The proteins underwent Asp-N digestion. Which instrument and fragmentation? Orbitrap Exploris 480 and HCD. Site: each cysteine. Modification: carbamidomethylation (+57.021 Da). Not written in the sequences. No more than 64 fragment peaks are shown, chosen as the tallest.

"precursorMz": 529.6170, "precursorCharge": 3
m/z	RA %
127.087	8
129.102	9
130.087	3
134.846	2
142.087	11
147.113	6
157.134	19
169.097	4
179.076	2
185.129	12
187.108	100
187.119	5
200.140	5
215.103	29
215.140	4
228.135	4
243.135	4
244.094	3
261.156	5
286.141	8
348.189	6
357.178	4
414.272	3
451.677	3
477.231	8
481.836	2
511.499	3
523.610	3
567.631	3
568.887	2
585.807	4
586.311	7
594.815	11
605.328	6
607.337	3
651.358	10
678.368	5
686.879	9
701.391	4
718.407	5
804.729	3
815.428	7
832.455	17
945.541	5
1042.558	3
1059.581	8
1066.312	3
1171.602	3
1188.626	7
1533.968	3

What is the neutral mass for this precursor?
1585.829 Da, obtained as 3 × (m/z − 1.00728).

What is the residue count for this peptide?
Number of residues: 14.

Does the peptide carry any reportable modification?
None to report.

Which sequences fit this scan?
DVALENLNLKESNK
Est. probability: 0.99

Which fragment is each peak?
129.102 [y1-H2O]; 130.087 [y1-NH3]; 147.113 [y1]; 157.134 [internal AL-CO]; 185.129 [internal AL]; 187.108 [a2]; 200.140 [internal NL-CO]; 215.103 [b2]; 215.140 [internal LE-CO]; 228.135 [internal NL]; 243.135 [internal LE]; 244.094 [internal EN]; 261.156 [y2]; 286.141 [b3]; 348.189 [y3]; 357.178 [internal LEN]; 477.231 [y4]; 585.807 [y10-H2O++]; 594.815 [y10++]; 605.328 [y5]; 651.358 [y11++]; 678.368 [y12-NH3++]; 686.879 [y12++]; 701.391 [y6-NH3]; 718.407 [y6]; 815.428 [y7-NH3]; 832.455 [y7]; 945.541 [y8]; 1042.558 [y9-NH3]; 1059.581 [y9]; 1171.602 [y10-NH3]; 1188.626 [y10]

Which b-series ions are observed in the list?
b2 and b3.

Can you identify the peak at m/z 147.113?
The ion observed at m/z 147.113 is y1. It represents the last residue (K), charge 1+.